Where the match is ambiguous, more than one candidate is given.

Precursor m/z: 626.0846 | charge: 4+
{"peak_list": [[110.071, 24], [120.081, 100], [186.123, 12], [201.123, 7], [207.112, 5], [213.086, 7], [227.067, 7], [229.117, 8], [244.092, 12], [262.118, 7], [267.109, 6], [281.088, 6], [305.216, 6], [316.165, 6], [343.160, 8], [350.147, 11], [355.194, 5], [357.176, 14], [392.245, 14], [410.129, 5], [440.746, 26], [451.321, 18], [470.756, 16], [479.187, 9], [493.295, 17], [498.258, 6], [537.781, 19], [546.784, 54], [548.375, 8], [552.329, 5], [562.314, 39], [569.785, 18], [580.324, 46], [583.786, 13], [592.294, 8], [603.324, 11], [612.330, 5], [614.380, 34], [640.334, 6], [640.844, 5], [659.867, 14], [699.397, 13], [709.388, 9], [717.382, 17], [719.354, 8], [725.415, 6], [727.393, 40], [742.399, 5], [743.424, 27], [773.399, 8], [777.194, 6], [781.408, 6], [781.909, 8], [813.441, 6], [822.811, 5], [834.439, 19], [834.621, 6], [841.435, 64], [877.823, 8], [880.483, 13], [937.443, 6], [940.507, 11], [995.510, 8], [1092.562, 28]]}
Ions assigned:
- imm. F, 120.081
- b5, 841.435
- y6^2, 546.784
- b3, 580.324
- b4, 727.393
- b3-18, 562.314
- y2, 614.380
- y6, 1092.562
- y3, 743.424
- y4^2, 440.746
- imm. H, 110.071
- y6-18^2, 537.781
- prec^3, 834.439
- y1, 451.321
- b2, 493.295
- y9^2, 717.382
- y8^2, 659.867
- b1, 392.245
- internal QDL, 357.176
- a4, 699.397
- y4, 880.483
- internal QD, 244.092
- y7^2, 603.324
- b6, 940.507
- internal PDH, 350.147
- internal PDHE, 479.187
- b4-18, 709.388
- internal VQD, 343.160
- y5, 995.510
- y10^2 iso1, 781.909
- internal DL, 229.117
- internal FN, 262.118
- internal DL-28, 201.123
- internal PD, 213.086
- internal HE, 267.109
- a5, 813.441
- y3-18, 725.415
- y5^2, 498.258
- y10^2, 781.408
- intact tag, 305.216
- a3, 552.329
Leading candidate: [TMTpro]-STSFNVQDLLPDHEYK[TMTpro]
Confidence: confident
Competing matches: -
Mods: a TMTpro tag on the N-terminus and a TMTpro tag on K16
Molecular formula: C100[13C]14H175N23[15N]4O35
Calculated monoisotopic mass: 2500.3095 Da
Explained intensity: 82%
Cleavages seen: 15 of 15
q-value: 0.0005
Source protein: Myosin light chain kinase, smooth muscle (MYLK, Q15746)
Taxon: Homo sapiens
Neutral mass: 2500.309 Da
Stretches of unproven order: none

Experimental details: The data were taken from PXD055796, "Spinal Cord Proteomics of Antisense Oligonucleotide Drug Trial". Species: Homo sapiens. Proteins were cut into peptides with trypsin. The instrument was Orbitrap Astral, and the fragmentation method was HCD.